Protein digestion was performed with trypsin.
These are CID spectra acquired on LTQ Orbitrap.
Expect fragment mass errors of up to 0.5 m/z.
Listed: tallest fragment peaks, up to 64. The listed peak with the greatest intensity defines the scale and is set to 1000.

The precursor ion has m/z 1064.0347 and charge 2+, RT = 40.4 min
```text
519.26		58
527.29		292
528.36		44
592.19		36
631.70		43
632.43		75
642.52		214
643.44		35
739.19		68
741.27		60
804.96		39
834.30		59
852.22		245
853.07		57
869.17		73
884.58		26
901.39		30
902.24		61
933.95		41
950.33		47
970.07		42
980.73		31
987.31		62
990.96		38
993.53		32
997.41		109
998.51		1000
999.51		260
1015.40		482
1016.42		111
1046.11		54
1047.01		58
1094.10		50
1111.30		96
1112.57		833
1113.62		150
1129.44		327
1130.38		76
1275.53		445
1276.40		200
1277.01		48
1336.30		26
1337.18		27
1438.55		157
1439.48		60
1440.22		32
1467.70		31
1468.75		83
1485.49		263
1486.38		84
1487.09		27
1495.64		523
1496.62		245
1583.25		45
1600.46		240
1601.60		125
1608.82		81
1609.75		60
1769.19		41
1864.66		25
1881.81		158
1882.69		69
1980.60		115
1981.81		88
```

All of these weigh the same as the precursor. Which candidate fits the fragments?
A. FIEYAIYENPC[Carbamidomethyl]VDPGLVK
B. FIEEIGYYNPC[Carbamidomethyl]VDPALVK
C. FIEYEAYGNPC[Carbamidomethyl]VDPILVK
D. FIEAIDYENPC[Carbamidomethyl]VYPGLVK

B, i.e. FIEEIGYYNPC[Carbamidomethyl]VDPALVK. Matched b and y ions by option: 6 for A, 24 for B, 6 for C and 10 for D.

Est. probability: 99%
Peak labels: b4 at 519.26 | y5 at 527.29 | y5 13C at 528.36 | b5 at 632.43 | y6 at 642.52 | y6 13C at 643.44 | y7 at 741.27 | y14++ at 804.96 | b7-H2O at 834.30 | b7 at 852.22 | b7 13C at 853.07 | y8 at 901.39 | y16++ at 933.95 | a8 at 987.31 | b8-H2O at 997.41 | y9 at 998.51 | y9 13C at 999.51 | b8 at 1015.40 | b8 13C at 1016.42 | b9-H2O at 1111.30 | y10 at 1112.57 | y10 13C at 1113.62 | b9 at 1129.44 | b9 13C at 1130.38 | y11 at 1275.53 | y11 13C at 1276.40 | y12 at 1438.55 | y12 13C at 1439.48 | b12-H2O at 1467.70 | b12-NH3 at 1468.75 | b12 at 1485.49 | b12 13C at 1486.38 | y13 at 1495.64 | y13 13C at 1496.62 | b13 at 1600.46 | b13 13C at 1601.60 | y14 at 1608.82 | y14 13C at 1609.75 | b16-NH3 at 1864.66 | b16 at 1881.81 | b16 13C at 1882.69